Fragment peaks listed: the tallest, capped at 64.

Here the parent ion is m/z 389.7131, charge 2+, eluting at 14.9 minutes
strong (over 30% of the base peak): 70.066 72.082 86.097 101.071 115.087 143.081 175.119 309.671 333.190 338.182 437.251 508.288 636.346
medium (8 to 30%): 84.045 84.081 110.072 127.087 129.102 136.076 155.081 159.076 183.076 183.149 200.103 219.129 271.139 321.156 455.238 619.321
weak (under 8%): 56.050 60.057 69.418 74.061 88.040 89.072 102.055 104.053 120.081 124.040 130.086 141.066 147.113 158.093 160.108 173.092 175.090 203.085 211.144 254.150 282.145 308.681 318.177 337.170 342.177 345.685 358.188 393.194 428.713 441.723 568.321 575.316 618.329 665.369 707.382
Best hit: AAQAVYR
Assignment confidence: high
Calculated monoisotopic mass: 777.4133 Da | Matched intensity: 59% | Bond coverage: 6 of 6 | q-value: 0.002 | Measured neutral mass: 777.412 Da
Peak labels: 175.119 = y1 +R | 338.182 = y2 +Y | 437.251 = y3 +V | 508.288 = y4 +A | 636.346 = y5 +Q | 707.382 = y6 +A | 143.081 = b2 +AA | 271.139 = b3 +Q | 342.177 = b4 +A | 158.093 = y1-NH3 | 321.156 = y2-NH3 | 619.321 = y5-NH3 | 345.685 = y6-NH3^2 | 115.087 = a2 | 200.103 = int AQ | 72.082 = immonium V | 84.045 = immonium Q-NH3 | 101.071 = immonium Q | 136.076 = immonium Y

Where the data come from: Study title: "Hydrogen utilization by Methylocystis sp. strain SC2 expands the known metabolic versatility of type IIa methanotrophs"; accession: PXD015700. The analysed material came from Methylocystis hydrogenophila. Sample details: strain: SC2; material: cells. For digestion, trypsin was used. Data were collected on Q Exactive.